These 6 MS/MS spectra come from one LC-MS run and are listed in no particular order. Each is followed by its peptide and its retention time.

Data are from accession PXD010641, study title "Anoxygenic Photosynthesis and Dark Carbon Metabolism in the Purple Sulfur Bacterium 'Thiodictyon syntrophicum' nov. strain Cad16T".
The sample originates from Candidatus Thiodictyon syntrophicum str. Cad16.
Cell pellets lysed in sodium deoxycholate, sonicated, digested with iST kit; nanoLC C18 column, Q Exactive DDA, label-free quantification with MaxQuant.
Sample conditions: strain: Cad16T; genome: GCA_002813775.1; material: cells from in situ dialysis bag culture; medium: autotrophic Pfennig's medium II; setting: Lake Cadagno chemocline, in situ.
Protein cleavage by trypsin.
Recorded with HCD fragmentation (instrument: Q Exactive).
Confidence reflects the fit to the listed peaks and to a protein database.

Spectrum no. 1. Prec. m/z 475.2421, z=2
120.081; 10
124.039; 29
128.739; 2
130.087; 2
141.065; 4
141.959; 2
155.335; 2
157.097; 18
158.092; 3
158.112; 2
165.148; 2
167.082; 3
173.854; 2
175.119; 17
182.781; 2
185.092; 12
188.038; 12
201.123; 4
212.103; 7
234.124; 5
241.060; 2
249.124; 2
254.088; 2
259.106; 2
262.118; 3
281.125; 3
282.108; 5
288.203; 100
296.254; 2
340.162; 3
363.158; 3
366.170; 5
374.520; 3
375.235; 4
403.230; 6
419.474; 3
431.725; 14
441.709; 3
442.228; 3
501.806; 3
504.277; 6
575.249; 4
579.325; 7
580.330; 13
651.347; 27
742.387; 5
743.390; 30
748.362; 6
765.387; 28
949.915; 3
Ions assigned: 175.119: y1 +R, 288.203: y2 +I, 403.230: y3 +D, 504.277: y4 +T, 651.347: y5 +F, 765.387: y6 +N, 431.725: y7 2+ +P, 185.092: b2 +SP, 158.092: y1-NH3, 748.362: y6-NH3, 167.082: b2-H2O, 281.125: b3-H2O, 282.108: b3-NH3, 157.097: a2, 212.103: int(PN), 234.124: int(NF-CO), 249.124: int(FT), 262.118: int(NF), 575.249: int(PNFTD), 120.081: immonium F
Rank 1: SPNFTDIR (confidence 0.99)
tR = 37.2 min

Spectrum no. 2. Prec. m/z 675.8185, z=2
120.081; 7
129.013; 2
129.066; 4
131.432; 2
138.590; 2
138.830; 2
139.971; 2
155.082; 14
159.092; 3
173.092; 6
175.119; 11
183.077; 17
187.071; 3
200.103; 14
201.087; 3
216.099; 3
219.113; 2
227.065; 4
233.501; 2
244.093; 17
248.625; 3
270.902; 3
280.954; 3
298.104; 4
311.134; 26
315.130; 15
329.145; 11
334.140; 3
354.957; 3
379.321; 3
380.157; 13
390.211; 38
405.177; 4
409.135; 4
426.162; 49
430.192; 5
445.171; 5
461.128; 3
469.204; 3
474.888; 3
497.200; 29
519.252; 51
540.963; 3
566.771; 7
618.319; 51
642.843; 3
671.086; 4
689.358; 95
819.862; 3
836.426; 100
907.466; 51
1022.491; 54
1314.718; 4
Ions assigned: 175.119: y1 +R, 390.211: y3 +SQ, 519.252: y4 +E, 618.319: y5 +V, 689.358: y6 +A, 836.426: y7 +F, 907.466: y8 +A, 1022.491: y9 +D, 201.087: b2 +EA, 329.145: b3 +Q, 566.771: y10-H2O 2+, 183.077: b2-H2O, 311.134: b3-H2O, 426.162: b4-H2O, 497.200: b5-H2O, 173.092: a2, 187.071: int(DA), 200.103: int(AQ), 216.099: int(SQ), 219.113: int(AF), 244.093: int(QD), 315.130: int(AQD), 334.140: int(DAF), 405.177: int(DAFA), 120.081: immonium F
Rank 1: EAQDAFAVESQR (confidence 0.99)
tR = 35.3 min

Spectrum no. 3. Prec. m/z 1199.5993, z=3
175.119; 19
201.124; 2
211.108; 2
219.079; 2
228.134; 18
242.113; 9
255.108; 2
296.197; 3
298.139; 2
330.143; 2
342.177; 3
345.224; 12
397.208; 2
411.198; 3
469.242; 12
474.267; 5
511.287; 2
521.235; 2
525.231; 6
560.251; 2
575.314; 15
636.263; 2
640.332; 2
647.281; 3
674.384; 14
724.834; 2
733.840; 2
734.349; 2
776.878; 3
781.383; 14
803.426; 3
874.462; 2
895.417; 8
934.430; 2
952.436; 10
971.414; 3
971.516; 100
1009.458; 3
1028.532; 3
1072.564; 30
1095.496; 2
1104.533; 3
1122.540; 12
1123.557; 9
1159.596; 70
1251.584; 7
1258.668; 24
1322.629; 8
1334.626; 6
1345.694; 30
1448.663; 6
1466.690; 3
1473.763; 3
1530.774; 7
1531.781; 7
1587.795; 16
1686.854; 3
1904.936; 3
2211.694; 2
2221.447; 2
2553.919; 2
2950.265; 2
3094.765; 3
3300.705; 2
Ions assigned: 175.119: y1 +R, 345.224: y3 +AV, 474.267: y4 +E, 575.314: y5 +T, 674.384: y6 +V, 803.426: y7 +E, 874.462: y8 +A, 971.516: y9 +P, 1072.564: y10 +T, 1159.596: y11 +S, 1258.668: y12 +V, 1345.694: y13 +S, 1473.763: y14 +Q, 1530.774: y15 +G, 1587.795: y16 +G, 1686.854: y17 +V, 1904.936: y19 +SM, 228.134: b2 +VQ, 469.242: b5 +PGS, 952.436: b10, 1009.458: b11 +G, 1122.540: b12 +I, 1251.584: b13 +E, 1322.629: b14 +A, 211.108: b2-NH3, 734.349: b8-H2O, 934.430: b10-H2O, 1104.533: b12-H2O, 1448.663: b16-H2O, 201.124: int(SL), 219.079: int(SM), 242.113: int(PGS), 298.139: int(PAE), 330.143: int(GGQS), 342.177: int(VGGQ), 397.208: int(PAEV), 525.231: int(PGSPAD), 1531.781: y15 isotope
Rank 1: VQPGSPADEAGIEAGSLISMVGGQSVSTPAEVTEAVR (confidence 0.99)
tR = 93.2 min

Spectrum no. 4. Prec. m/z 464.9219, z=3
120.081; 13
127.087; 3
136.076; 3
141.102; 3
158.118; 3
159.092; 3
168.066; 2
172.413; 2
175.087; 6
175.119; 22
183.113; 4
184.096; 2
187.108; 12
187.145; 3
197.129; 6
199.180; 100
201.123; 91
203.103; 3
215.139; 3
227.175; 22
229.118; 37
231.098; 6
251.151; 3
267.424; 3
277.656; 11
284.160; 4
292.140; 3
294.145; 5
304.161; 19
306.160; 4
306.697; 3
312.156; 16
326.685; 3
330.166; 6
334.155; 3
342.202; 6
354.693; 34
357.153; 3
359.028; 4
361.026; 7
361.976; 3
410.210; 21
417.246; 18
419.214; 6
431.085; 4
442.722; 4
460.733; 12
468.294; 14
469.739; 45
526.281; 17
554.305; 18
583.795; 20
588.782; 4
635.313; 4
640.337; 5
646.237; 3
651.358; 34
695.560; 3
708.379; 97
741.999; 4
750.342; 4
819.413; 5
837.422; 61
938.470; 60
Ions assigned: 175.119: y1 +R, 304.161: y2 +E, 417.246: y3 +I, 554.305: y4 +H, 277.656: y4 2+, 651.358: y5 +P, 708.379: y6 +G, 354.693: y6 2+, 837.422: y7 +E, 419.214: y7 2+, 938.470: y8 +T, 469.739: y8 2+, 526.281: y9 2+ +L, 583.795: y10 2+ +D, 640.337: y11 2+ +L, 227.175: b2 +LL, 342.202: b3 +D, 819.413: y7-H2O, 410.210: y7-H2O 2+, 460.733: y8-H2O 2+, 199.180: a2, 187.145: int(LT-CO), 197.129: int(LT-H2O), 201.123: int(LD-CO), 203.103: int(TE-CO), 215.139: int(LT), 229.118: int(LD), 231.098: int(TE), 251.151: int(HI), 292.140: int(GPH), 312.156: int(DLT-H2O), 330.166: int(DLT)
Rank 1: LLDLTEGPHIER (confidence 0.99)
tR = 52.1 min

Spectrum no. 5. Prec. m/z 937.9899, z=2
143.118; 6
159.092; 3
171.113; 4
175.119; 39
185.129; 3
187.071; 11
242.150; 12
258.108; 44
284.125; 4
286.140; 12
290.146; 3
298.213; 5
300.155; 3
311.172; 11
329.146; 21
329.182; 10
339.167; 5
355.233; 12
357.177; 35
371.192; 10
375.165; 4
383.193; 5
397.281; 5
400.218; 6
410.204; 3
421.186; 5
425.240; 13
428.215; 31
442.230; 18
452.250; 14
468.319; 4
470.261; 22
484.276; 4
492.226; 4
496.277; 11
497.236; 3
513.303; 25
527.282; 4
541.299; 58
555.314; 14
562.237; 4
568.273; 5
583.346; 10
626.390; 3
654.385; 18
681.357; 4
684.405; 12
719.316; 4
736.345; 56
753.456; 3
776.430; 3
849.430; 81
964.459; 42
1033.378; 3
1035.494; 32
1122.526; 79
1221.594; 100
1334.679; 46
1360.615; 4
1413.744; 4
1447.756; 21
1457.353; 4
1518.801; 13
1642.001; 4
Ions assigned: 175.119: y1 +R, 290.146: y2 +D, 421.186: y3 +M, 492.226: y4 +A, 736.345: y6 +PF, 849.430: y7 +L, 964.459: y8 +D, 1035.494: y9 +A, 1122.526: y10 +S, 1221.594: y11 +V, 1334.679: y12 +I, 1447.756: y13 +L, 1518.801: y14 +A, 187.071: b2 +AD, 258.108: b3 +A, 357.177: b4 +V, 428.215: b5 +A, 541.299: b6 +L, 654.385: b7 +I, 753.456: b8 +V, 719.316: y6-NH3, 339.167: b4-H2O, 410.204: b5-H2O, 329.182: a4, 400.218: a5, 513.303: a6, 626.390: a7, 143.118: int(AV-CO), 171.113: int(AV), 185.129: int(AL), 242.150: int(AVA), 286.140: int(DAV), 298.213: int(ALI), 300.155: int(ADL), 355.233: int(AVAL), 397.281: int(VALI), 562.237: int(PFAMD)
Rank 1: ADAVALIVSADLPFAMDR (confidence 0.99)
tR = 95.6 min

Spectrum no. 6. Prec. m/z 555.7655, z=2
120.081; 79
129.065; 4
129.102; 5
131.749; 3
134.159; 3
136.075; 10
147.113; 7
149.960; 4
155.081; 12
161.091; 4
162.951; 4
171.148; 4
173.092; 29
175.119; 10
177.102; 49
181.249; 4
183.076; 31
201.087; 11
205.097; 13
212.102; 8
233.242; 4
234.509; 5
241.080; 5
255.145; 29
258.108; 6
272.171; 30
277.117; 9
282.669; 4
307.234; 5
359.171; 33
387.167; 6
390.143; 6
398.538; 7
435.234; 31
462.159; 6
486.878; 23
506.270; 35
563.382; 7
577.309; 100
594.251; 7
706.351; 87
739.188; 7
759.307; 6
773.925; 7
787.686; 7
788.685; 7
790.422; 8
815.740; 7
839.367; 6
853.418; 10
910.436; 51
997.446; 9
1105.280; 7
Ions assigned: 175.119: y1 +R, 272.171: y2 +P, 435.234: y3 +Y, 506.270: y4 +A, 577.309: y5 +A, 706.351: y6 +E, 853.418: y7 +F, 910.436: y8 +G, 201.087: b2 +EA, 258.108: b3 +G, 255.145: y2-NH3, 183.076: b2-H2O, 387.167: b4-H2O, 173.092: a2, 129.065: int(AG), 177.102: int(GF-CO), 205.097: int(GF), 277.117: int(FE), 120.081: immonium F, 136.075: immonium Y
Rank 1: EAGFEAAYPR (confidence 0.99)
tR = 40.1 min